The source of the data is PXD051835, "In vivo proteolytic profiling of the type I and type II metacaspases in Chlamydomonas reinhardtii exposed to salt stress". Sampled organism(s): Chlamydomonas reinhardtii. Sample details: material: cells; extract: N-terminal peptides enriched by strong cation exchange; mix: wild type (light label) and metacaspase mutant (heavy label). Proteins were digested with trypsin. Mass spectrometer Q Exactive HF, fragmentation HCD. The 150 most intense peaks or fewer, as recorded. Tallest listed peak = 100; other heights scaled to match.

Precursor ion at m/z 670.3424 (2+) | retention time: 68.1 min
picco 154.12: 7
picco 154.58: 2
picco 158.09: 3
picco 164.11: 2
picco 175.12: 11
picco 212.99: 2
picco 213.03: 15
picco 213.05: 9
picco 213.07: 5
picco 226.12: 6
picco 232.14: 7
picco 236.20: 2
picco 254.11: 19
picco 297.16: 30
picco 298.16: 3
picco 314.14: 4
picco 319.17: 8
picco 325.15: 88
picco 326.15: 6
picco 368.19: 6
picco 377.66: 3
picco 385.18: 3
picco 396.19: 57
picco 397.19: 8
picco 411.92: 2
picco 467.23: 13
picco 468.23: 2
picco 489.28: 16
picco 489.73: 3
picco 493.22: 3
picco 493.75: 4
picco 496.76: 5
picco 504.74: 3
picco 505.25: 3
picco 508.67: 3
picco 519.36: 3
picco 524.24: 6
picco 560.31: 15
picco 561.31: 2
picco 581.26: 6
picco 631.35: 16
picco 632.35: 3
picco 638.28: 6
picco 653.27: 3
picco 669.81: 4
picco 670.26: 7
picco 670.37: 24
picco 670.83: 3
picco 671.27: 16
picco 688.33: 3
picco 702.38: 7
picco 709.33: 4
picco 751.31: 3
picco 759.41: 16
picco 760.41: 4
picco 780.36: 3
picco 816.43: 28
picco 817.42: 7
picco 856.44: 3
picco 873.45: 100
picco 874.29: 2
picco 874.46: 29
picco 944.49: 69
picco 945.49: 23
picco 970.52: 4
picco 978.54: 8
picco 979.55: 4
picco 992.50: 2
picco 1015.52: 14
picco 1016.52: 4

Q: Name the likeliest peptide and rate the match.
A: [Gln->pyro-Glu]-QAAAAAGGGAAAGLSGR
P(correct): 99%

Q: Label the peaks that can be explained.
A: y1-NH3 at 158.09, y1 at 175.12, a3 at 226.12, y2 at 232.14, b3 at 254.11, a4 at 297.16, a4 M+1 at 298.16, y3 at 319.17, b4 at 325.15, b4 M+1 at 326.15, a5 at 368.19, b5 at 396.19, b5 M+1 at 397.19, b6 at 467.23, b6 M+1 at 468.23, y5 at 489.28, b7 at 524.24, y6 at 560.31, y6 M+1 at 561.31, b8 at 581.26, y7 at 631.35, y7 M+1 at 632.35, b9 at 638.28, y8 at 702.38, b10 at 709.33, y9 at 759.41, b11 at 780.36, y10 at 816.43, y11 at 873.45, y11 M+1 at 874.46, y12 at 944.49, y12 M+1 at 945.49, y13 at 1015.52, y13 M+1 at 1016.52